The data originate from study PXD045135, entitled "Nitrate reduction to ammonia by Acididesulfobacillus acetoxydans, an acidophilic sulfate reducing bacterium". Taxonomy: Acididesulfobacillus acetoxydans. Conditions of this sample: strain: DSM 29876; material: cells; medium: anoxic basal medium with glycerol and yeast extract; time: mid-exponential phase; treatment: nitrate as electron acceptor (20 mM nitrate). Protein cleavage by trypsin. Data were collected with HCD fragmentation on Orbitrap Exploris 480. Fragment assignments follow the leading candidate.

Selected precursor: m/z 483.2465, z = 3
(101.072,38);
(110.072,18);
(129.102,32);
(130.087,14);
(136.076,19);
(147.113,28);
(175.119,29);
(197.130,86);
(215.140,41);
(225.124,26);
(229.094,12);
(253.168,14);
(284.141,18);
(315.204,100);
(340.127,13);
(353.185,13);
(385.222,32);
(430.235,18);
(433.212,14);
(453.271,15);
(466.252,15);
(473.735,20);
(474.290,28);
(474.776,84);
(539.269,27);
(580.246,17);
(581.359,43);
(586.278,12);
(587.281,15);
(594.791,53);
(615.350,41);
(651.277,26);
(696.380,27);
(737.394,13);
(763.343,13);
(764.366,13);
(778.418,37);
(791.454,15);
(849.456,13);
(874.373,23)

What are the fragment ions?
101.072 imm Q; 129.102 y1-H2O; 130.087 y1-NH3; 136.076 imm Y; 147.113 y1; 215.140 a2; 225.124 b2-H2O; 229.094 internal NN; 315.204 y3; 353.185 b3-H2O; 430.235 y4; 473.735 y9-NH3^2; 539.269 y10^2; 594.791 y11-NH3^2; 615.350 y6; 778.418 y7; 849.456 y8

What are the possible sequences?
{"ELQNNAYGKDPAK": "99%"}
Probably mixed in: IRDHVLGR (2+), giving 175.119 y1; 385.222 b3; 581.359 y5; 696.380 y6; 791.454 b7